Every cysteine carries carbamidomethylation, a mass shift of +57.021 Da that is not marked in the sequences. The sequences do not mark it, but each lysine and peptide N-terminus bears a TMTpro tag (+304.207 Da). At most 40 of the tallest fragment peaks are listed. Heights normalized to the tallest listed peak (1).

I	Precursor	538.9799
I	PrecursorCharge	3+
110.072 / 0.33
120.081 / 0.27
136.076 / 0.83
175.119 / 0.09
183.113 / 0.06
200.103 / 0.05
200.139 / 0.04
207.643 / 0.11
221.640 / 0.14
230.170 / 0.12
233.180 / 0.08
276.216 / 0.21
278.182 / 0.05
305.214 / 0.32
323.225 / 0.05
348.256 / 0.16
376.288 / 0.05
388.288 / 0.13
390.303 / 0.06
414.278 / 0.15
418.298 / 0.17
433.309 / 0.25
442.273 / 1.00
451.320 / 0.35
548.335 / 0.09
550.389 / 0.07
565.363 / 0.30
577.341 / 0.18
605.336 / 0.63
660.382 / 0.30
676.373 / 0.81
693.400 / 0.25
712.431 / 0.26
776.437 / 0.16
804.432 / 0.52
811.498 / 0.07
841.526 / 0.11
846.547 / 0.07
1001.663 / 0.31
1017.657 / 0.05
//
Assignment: HYAQVFNK [99%]
Calculated mass: 1613.9175 Da | Mass error: +0.2 ppm | Explained intensity: 73% | Protein: eIF5-mimic protein 1 (BZW2, A0A9F2QY30)
Matched peaks: Imm-H at 110.072; Imm-F at 120.081; Imm-Y at 136.076; internal AQ at 200.103; b1++ at 221.640; cleaved tag at 305.214; a1 at 414.278; y1-H2O at 433.309; b1 at 442.273; y1 at 451.320; y2-NH3 at 548.335; y2 at 565.363; a2 at 577.341; b2 at 605.336; b3 at 676.373; y3 at 712.431; a4 at 776.437; b4 at 804.432; y4 at 811.498

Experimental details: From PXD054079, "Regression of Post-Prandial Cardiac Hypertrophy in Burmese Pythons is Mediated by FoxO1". Sample origin: Python bivittatus. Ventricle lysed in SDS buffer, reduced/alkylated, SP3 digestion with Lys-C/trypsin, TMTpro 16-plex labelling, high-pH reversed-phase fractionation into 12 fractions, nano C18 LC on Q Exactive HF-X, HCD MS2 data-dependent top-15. Conditions of this sample: material: heart ventricle tissue; mixed: pooled feeding timepoints (TMT multiplex). Protein digestion was performed with trypsin. The instrument was Q Exactive HF-X. The software merged each recognised isotope cluster into one peak at charge 1.